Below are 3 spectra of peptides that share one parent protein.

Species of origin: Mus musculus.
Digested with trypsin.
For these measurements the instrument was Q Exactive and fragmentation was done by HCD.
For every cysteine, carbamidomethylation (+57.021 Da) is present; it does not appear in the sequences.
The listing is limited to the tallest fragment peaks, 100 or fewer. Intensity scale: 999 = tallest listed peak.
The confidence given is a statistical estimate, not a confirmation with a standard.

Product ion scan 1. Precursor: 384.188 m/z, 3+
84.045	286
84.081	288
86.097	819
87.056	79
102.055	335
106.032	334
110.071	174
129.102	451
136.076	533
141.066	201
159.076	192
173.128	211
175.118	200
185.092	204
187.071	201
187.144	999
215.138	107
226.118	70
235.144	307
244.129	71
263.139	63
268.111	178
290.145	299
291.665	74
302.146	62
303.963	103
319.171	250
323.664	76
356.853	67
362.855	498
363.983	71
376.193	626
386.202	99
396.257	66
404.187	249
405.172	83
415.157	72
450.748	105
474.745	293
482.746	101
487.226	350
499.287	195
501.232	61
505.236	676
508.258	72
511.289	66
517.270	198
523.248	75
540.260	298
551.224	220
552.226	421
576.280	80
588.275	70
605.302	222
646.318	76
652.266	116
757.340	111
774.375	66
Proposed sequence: ADKAIM(+15.99)EGSGR
Posterior probability: 99%
Other contenders: none found
Interpreted peaks: 84.045 is imm(E-H2O), 84.081 is imm(K-NH3), 86.097 is imm(L/I), 102.055 is imm(E), 159.076 is a2, 175.118 is y1, 185.092 is b4-NH3²⁺, 187.071 is b2, 302.146 is y3-NH3, 319.171 is y3, 323.664 is b6²⁺, 362.855 is parent-CH4SO³⁺, 376.193 is y4, 386.202 is b4, 450.748 is y9-CH4SO²⁺, 482.746 is y9²⁺, 487.226 is y5-H2O, 499.287 is b5, 505.236 is y5, 508.258 is y10-CH4SO²⁺, 540.260 is y10²⁺, 588.275 is y6-CH4SO, 646.318 is b6, 652.266 is y6

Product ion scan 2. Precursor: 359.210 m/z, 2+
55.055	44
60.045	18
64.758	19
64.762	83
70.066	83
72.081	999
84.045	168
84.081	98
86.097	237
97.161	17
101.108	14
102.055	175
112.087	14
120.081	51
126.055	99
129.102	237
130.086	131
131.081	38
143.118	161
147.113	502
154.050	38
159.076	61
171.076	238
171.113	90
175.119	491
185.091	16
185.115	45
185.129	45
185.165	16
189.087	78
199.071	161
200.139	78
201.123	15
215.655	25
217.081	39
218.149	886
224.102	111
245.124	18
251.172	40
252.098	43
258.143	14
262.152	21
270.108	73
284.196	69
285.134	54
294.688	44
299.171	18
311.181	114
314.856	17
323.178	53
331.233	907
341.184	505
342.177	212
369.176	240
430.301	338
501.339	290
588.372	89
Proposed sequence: ESAVIAK
Posterior probability: 99%
Other contenders: none found
Interpreted peaks: 60.045 is imm(S), 72.081 is imm(V), 84.045 is imm(E-H2O), 84.081 is imm(K-NH3), 86.097 is imm(L/I), 101.108 is imm(K), 102.055 is a1, 129.102 is y1-H2O, 130.086 is y1-NH3, 131.081 is internal-SA-CO, 143.118 is internal-AV-CO, 147.113 is y1, 159.076 is internal-SA, 171.113 is internal-AV, 185.129 is internal-IA, 189.087 is a2, 199.071 is b2-H2O, 200.139 is y2-H2O, 201.123 is y2-NH3, 215.655 is y4²⁺, 217.081 is b2, 218.149 is y2, 251.172 is y5²⁺, 258.143 is internal-SAV, 270.108 is b3-H2O, 284.196 is internal-AVI, 294.688 is y6²⁺, 331.233 is y3, 369.176 is b4-H2O, 430.301 is y4, 501.339 is y5, 588.372 is y6

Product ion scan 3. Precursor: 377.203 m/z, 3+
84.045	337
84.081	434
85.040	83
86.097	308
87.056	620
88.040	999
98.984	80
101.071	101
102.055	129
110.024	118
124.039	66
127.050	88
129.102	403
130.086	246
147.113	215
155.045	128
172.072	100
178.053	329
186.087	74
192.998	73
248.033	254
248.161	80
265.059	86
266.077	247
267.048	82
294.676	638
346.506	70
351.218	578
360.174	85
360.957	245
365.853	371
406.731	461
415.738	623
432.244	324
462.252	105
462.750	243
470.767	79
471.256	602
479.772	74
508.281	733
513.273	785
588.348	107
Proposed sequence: NGQEIRPSTK
Posterior probability: 99%
Other contenders: none found
Interpreted peaks: 84.045 is imm(E-H2O), 84.081 is imm(K-NH3), 86.097 is imm(L/I), 87.056 is a1, 101.071 is imm(Q), 102.055 is imm(E), 129.102 is y1-H2O, 130.086 is y1-NH3, 147.113 is y1, 155.045 is b2-NH3, 172.072 is b2, 186.087 is internal-GQ, 248.161 is y2, 294.676 is y5²⁺, 351.218 is y6²⁺, 406.731 is y7-H2O²⁺, 415.738 is y7²⁺, 432.244 is y4, 470.767 is y8-H2O²⁺, 471.256 is y8-NH3²⁺, 479.772 is y8²⁺, 508.281 is y9²⁺, 588.348 is y5

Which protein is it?
Myosin-binding protein C, slow-type (Mybpc1, A0A571BEN1).

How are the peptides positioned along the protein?
NGQEIRPSTK (275-284), ADKAIMEGSGR (549-559), ESAVIAK (991-997).

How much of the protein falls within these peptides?
Out of 1139 residues, 28; that is 2%.